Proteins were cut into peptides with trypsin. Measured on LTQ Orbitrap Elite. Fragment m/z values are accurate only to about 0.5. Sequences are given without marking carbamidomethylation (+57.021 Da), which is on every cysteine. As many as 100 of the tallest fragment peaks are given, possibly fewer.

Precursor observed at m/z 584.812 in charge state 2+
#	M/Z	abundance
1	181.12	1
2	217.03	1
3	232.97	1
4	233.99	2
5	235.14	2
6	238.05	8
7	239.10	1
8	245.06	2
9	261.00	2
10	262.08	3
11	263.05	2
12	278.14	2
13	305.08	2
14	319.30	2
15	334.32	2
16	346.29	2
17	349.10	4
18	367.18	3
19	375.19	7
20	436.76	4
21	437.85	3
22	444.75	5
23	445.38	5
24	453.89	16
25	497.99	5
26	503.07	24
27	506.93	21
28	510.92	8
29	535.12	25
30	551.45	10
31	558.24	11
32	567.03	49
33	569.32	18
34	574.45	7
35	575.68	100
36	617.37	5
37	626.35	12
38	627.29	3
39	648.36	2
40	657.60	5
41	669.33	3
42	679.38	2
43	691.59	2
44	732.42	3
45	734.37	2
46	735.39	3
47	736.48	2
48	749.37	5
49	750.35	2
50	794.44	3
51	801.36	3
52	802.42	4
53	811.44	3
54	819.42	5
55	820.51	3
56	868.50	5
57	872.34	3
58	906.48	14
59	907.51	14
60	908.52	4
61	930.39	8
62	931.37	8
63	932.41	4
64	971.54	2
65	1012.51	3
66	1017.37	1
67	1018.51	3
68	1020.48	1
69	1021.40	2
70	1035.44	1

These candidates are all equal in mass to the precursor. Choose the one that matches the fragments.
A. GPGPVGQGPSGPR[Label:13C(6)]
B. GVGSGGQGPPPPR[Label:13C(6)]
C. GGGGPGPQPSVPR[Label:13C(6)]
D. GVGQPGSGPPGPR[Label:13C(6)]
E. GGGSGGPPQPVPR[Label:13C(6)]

It is B, GVGSGGQGPPPPR[Label:13C(6)].

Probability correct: 99%
Annotated peaks: 181.12 = y1, 278.14 = y2, 375.19 = y3, 506.93 = y11++, 551.45 = y5-H2O, 569.32 = y5, 575.68 = prec-H2O++, 626.35 = y6, 627.29 = y6 isotope, 669.33 = a9, 811.44 = y8, 868.50 = y9, 971.54 = b12-NH3, 1012.51 = y11